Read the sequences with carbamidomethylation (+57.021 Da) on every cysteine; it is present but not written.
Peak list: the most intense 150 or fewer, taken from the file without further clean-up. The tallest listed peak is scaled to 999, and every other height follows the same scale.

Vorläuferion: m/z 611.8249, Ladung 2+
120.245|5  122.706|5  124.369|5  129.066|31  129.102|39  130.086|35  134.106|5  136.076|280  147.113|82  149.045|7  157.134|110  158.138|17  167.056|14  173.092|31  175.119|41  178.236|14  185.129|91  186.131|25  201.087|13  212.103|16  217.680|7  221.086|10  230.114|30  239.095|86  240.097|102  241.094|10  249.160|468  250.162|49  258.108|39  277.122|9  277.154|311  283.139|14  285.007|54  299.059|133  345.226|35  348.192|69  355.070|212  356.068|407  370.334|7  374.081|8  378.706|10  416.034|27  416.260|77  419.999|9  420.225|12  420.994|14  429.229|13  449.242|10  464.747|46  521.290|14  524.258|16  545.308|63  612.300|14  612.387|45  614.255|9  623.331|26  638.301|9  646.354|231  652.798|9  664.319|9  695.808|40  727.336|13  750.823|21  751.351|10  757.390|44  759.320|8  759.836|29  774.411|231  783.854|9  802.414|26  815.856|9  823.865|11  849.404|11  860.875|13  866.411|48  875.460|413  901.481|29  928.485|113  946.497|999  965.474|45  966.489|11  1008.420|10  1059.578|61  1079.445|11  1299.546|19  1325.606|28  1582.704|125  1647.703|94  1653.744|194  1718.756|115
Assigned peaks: y9 = 946.497, a2 = 249.160, y8 = 875.460, b2 = 277.154, Y immonium = 136.076, y6 = 646.354, y7 = 774.411, y9-H2O = 928.485, int(LA-CO) = 157.134, int(EAG-H2O) = 240.097, int(LA) = 185.129, y4 = 416.260, b3 = 348.192, y5 = 545.308, y10 = 1059.578, a2 isotope = 250.162, y9-H2O(2+) = 464.747, y7-NH3 = 757.390, y1 = 175.119, int(EAG) = 258.108, y3 = 345.226, int(AT) = 173.092, int(AG) = 129.066, int(TQ) = 230.114, int(LA) isotope = 186.131, int(LA-CO) isotope = 158.138, int(TQ-H2O) = 212.103, y10-H2O(2+) = 521.290, y8-H2O(2+) = 429.229, int(EA) = 201.087, y7-H2O(2+) = 378.706, b4 = 449.242
Best match: YLATQTEAGIR
Confidence: 0.99
Modifications: none | Precursor mass error: -0.1 ppm | Explained intensity: 64% | Bonds covered: 9 of 10 | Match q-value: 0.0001 | Protein's organism: Trichoplusia ni | Measured neutral mass: 1221.635 Da

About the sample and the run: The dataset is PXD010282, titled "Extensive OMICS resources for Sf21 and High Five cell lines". Organisms in this study: Spodoptera frugiperda and Trichoplusia ni. Experimental condition: strain: High Five; material: cells; extract: tryptic peptides, high pH reversed-phase prefractionated; method: MaxQuant Andromeda peak list, HCD FTMS. Enzymatic digestion was performed using trypsin. Fragment peaks have been charge-reduced to 1+ wherever their charge could be determined.